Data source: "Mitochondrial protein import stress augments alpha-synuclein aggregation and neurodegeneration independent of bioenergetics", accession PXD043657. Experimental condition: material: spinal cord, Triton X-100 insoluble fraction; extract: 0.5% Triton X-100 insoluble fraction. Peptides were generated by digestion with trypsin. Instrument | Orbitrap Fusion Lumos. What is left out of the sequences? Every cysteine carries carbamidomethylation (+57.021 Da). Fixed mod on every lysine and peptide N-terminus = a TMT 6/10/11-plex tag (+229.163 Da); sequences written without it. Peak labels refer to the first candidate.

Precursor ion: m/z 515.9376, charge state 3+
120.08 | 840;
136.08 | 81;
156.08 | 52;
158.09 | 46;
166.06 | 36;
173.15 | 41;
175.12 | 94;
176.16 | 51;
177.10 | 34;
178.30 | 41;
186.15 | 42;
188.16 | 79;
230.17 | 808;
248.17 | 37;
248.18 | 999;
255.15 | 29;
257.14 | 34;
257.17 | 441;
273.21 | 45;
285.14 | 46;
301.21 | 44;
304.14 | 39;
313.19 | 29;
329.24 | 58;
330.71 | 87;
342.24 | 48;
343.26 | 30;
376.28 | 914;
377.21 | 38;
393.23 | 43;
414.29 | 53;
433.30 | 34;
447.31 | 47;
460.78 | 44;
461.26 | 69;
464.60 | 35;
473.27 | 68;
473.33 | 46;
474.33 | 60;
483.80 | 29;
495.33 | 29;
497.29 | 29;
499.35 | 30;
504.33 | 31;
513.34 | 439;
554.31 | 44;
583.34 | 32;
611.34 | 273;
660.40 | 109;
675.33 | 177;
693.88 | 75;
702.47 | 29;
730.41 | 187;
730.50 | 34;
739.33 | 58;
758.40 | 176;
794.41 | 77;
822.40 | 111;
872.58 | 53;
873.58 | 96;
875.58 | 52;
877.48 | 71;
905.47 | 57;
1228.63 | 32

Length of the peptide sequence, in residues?
Length: 9 residues.

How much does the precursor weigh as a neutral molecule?
1544.791 Da = 3 × (m/z − 1.00728).

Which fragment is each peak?
imm F = 120.08, tag ion = 230.17, y2++ = 257.17, y3++ = 330.71, y1+ = 376.28, b1+ = 377.21, y6++ = 461.26, y2-H2O+ = 495.33, y2+ = 513.34, y3+ = 660.40, b5-CH4SO+ = 675.33, b5+ = 739.33, b6-CH4SO+ = 822.40

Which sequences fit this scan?
M[+15.9949]M[+15.9949]TGGFFHK, probability 99%

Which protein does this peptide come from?
4-aminobutyrate aminotransferase, mitochondrial (Abat, P61922), residues 359 to 367.

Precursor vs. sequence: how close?
Theoretical m/z 515.9368; mass error +1.6 ppm.